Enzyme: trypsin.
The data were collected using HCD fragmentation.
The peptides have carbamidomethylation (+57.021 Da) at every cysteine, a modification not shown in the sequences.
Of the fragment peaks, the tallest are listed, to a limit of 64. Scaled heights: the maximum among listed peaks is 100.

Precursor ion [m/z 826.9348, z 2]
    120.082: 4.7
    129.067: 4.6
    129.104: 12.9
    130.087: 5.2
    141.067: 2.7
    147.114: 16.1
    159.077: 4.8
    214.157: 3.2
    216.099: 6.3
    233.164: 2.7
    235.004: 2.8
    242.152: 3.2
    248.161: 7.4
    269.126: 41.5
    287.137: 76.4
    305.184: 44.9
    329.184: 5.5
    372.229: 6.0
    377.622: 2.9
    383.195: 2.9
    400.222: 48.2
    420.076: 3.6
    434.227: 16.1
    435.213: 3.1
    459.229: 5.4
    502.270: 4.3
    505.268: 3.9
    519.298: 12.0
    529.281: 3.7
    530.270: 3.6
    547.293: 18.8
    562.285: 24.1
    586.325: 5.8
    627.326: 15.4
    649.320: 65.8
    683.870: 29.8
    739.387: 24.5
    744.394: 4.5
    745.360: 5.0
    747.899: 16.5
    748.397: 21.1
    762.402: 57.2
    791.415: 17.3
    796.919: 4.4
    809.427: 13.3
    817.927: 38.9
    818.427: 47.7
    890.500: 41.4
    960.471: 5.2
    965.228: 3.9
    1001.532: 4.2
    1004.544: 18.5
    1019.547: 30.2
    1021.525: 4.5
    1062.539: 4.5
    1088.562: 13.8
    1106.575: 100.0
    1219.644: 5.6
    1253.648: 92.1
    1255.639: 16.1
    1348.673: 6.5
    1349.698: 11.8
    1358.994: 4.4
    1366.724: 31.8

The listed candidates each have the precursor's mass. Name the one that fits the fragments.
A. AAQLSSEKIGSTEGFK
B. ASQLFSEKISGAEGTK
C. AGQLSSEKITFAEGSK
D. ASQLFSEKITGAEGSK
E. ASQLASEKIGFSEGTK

ASQLFSEKISGAEGTK, labeled B. For the b and y ions, the match counts are 2 for A, 24 for B, 3 for C, 17 for D and 15 for E.

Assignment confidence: confident
Explained peaks:
1106.575	y11
1253.648	y12
287.137	b3
649.320	y7
762.402	y8
400.222	b4
818.427	precursor-NH3 2+
305.184	y3
269.126	b3-H2O
890.500	y9
817.927	precursor-H2O 2+
1366.724	y13
1019.547	y10
683.870	y13 2+
739.387	y14-NH3 2+
562.285	y6
748.397	y14 2+ isotope
547.293	b5
1004.544	b9
791.415	y15 2+
747.899	y14 2+
434.227	y4
147.114	y1
627.326	y12 2+
1088.562	y11-H2O
129.104	y1-H2O
519.298	a5
1349.698	y13-NH3
248.161	y2
1348.673	b13
216.099	SQ internal
372.229	a4
1219.644	b12
329.184	SQL internal
130.087	y1-NH3
745.360	b7-H2O
159.077	b2
120.082	imm F
129.067	GA internal
744.394	y8-H2O
1001.532	y10-H2O
505.268	y5
529.281	b5-H2O
530.270	b5-NH3
242.152	QL internal
214.157	QL-CO internal
383.195	b4-NH3
141.067	b2-H2O